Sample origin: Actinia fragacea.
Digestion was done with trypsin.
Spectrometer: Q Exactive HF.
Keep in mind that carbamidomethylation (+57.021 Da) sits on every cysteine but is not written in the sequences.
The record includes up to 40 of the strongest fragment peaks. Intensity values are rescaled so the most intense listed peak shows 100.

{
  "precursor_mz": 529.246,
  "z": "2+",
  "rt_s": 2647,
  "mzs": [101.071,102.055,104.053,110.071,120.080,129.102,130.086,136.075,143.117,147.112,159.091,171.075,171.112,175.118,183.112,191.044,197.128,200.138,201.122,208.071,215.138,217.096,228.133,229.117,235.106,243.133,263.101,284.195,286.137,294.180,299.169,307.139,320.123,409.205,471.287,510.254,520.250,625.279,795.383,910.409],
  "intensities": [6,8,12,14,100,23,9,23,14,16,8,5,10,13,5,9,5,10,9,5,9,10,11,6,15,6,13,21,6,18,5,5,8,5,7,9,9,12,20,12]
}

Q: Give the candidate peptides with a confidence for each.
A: FDGIDTDFK
Chance of being right: 0.99

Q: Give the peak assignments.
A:
y1 147.112
y2 294.180
y3 409.205
y4 510.254
y5 625.279
y7 795.383
y8 910.409
b2 263.101
b3 320.123
y1-H2O 129.102
y1-NH3 130.086
a2 235.106
internal GI-CO 143.117
internal GI 171.112
internal ID-CO 201.122
internal ID 229.117
internal DGI 286.137
imm. F 120.080

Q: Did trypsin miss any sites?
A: Missed cleavages: none.